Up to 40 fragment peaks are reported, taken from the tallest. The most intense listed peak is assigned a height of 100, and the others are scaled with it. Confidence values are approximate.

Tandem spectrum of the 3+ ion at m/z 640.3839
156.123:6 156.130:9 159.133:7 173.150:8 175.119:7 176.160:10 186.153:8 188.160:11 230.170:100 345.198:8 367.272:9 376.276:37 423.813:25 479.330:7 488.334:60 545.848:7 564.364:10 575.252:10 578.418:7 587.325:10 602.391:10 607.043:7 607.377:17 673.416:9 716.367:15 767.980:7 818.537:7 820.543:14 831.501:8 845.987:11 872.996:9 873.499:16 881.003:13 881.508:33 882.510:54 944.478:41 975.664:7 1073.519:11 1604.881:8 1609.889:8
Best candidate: [TMT6plex]-EK[Succinyl]ELDELK[TMT6plex]K[TMT6plex] 90%
Modifications: a TMT 6/10/11-plex tag on the N-terminus, succinylation on K2, a TMT 6/10/11-plex tag on K8 and a TMT 6/10/11-plex tag on K9 | Formula: C77[13C]12H150N15[15N]3O27 | Theoretical neutral mass: 1918.1231 Da | Precursor mass error: +3.5 ppm | Matched intensity: 51% | Bond coverage: 7 of 8 | Taxon: Mus musculus | Residues whose order the peaks leave open: E1-K2
What each peak is:
cleaved tag	230.170
y4^2	488.334
b5	944.478
y1	376.276
y3^2	423.813
b3	716.367
b6	1073.519
y6^2	602.391
b2	587.325
y2^2	367.272
y4-H2O^2	479.330
y5^2	545.848
y4	975.664

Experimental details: Sample organism: Mus musculus. Experimental condition: strain: C57BL/6 background; material: tibialis anterior muscle; health: mixed: healthy and Duchenne muscular dystrophy models; time: 80 weeks of age; multiplexed genotypes: wild type, mdx, mdx52 (3 mice each); fraction: IEF fraction 37. Proteins were digested with trypsin. Run on Q Exactive, fragmented with HCD.